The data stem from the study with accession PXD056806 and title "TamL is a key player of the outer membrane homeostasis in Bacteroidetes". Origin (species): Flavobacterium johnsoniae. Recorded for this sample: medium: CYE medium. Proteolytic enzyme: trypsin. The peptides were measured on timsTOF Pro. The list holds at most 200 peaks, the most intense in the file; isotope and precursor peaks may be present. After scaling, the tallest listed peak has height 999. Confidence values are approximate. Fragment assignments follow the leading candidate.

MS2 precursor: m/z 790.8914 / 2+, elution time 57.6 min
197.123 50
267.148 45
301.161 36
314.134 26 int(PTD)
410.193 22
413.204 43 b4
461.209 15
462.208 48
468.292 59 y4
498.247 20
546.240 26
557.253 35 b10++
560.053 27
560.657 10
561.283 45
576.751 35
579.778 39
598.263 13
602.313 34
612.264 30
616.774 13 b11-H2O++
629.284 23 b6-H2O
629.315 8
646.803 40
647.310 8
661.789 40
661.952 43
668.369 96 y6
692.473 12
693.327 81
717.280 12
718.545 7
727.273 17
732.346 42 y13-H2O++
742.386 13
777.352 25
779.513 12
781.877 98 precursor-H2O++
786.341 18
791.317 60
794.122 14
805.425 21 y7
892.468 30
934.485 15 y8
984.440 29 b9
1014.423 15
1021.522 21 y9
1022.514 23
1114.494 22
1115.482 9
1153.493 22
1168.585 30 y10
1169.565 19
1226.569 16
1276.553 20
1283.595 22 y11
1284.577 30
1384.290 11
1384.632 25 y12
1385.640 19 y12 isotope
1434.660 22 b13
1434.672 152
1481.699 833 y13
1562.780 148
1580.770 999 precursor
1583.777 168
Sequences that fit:
* VPTDFSEHAEHALK, probability 99%
PTMs: none
Elemental formula: C70H105N19O23
Theoretical neutral mass: 1579.7631 Da
Explained intensity: 61%
Bond coverage: 11 of 13
Neutral mass: 1579.768 Da
Specificity: one end was not made by the enzyme